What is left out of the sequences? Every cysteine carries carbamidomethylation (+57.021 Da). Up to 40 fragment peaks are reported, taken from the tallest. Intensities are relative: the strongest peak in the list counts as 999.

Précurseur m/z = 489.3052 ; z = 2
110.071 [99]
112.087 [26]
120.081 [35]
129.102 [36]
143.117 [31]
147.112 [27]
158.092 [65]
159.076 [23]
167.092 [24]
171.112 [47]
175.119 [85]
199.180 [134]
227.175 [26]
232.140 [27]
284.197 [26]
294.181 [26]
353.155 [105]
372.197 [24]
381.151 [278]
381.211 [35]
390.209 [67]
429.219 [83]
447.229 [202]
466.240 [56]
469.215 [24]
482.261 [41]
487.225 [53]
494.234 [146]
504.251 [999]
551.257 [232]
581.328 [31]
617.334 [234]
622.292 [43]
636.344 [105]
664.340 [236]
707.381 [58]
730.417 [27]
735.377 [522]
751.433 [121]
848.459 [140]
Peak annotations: 147.112 (y1) | 294.181 (y2) | 381.211 (y3) | 482.261 (y4) | 581.328 (y5) | 751.433 (y7) | 227.175 (b2) | 284.197 (b3) | 129.102 (y1-H2O) | 199.180 (a2) | 120.081 (imm. F)
Rank 1: IIGIVTSFK (prob. 0.90)
Chemical formula: C47H80N10O12
Mass error: +0.1 ppm
Intensity explained: 12%
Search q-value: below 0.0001
Precursor neutral mass: 976.596 Da
Looks chimeric with: DAGHIGIALLGGGTGR, 3+, precursor 488.94. Ions: 175.119 (y1) | 232.140 (y2) | 381.151 (b4) | 390.209 (y4) | 447.229 (y5) | 494.234 (b5) | 504.251 (y6) | 551.257 (b6) | 617.334 (y7) | 664.340 (b7) | 730.417 (y8) | 735.377 (b8) | 848.459 (b9)

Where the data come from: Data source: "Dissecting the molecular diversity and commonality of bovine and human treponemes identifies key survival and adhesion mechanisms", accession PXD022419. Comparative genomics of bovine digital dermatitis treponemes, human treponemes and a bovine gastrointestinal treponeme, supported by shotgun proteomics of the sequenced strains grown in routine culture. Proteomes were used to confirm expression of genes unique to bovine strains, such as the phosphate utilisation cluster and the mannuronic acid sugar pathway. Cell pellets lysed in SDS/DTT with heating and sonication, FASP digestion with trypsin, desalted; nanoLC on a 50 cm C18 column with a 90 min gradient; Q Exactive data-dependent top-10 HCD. Sample details: material: cell pellet. The proteins underwent trypsin digestion. The spectra were recorded on Q Exactive.